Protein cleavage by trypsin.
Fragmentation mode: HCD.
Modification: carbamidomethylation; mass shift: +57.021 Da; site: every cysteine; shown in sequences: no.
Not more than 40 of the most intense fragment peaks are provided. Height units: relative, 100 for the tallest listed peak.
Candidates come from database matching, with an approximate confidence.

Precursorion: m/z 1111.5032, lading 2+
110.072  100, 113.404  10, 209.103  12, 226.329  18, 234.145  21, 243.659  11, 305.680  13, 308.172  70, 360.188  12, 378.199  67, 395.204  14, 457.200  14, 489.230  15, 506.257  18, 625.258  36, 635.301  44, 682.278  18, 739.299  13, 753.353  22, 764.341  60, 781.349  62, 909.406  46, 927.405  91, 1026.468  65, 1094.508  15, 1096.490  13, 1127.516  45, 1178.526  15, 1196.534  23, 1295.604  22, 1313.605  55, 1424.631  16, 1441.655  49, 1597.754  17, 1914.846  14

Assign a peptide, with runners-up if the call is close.
VAHSDDGVQWTVYEEQGSSK (very strong, 99%)

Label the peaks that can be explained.
imm(H) at 110.072 | AH internal at 209.103 | y2 at 234.145 | b3 at 308.172 | y4-H2O at 360.188 | y4 at 378.199 | b4 at 395.204 | y5-NH3 at 489.230 | y5 at 506.257 | b6 at 625.258 | y6 at 635.301 | b7 at 682.278 | a8 at 753.353 | y7 at 764.341 | b8 at 781.349 | b9 at 909.406 | y8 at 927.405 | y9 at 1026.468 | y10 at 1127.516 | b11-H2O at 1178.526 | b11 at 1196.534 | b12 at 1295.604 | y11 at 1313.605 | y12-NH3 at 1424.631 | y12 at 1441.655 | y14 at 1597.754 | y17 at 1914.846

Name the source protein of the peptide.
Lactadherin (Mfge8, P21956), residues 399 to 418.

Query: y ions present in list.
y2, y4, y5, y6, y7, y8, y9, y10, y11, y12, y14 and y17.

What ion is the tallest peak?
The signal at m/z 110.072 is annotated imm(H): the immonium ion of histidine.